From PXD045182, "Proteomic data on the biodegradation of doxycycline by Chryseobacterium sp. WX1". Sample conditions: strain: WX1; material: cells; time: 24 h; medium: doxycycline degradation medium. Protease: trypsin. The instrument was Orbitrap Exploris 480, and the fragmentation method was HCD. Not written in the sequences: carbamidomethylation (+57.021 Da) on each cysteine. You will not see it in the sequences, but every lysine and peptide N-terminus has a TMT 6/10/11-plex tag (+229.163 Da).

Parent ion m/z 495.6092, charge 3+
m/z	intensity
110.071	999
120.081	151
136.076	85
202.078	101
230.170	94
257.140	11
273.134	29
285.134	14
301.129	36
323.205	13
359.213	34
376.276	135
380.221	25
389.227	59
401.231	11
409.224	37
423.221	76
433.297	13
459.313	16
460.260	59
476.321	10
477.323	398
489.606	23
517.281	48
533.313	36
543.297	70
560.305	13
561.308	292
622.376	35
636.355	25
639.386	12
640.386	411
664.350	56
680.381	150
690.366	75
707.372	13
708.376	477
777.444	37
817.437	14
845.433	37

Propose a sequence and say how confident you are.
ETTFHYTK 99%

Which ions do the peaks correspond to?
{"imm(H)": 110.071, "b4": 708.376, "y3": 640.386, "y2": 477.323, "b3": 561.308, "imm(F)": 120.081, "a4": 680.381, "y1": 376.276, "tag ion": 230.170, "imm(Y)": 136.076, "b5 2+": 423.221, "b4-H2O": 690.366, "b3-H2O": 543.297, "y4 2+": 389.227, "b2": 460.260, "y4": 777.444, "b5": 845.433, "int. HY": 301.129, "a3": 533.313, "y3-H2O": 622.376, "b1": 359.213, "int. HY-CO": 273.134, "y4-H2O 2+": 380.221, "precursor-H2O 3+": 489.606, "y2-H2O": 459.313, "a5": 817.437, "int. FH": 285.134, "int. FH-CO": 257.140}

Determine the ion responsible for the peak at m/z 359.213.
The identity of the m/z 359.213 peak is b1: the first residue (E), charge 1+.

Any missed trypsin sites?
Missed sites: 0.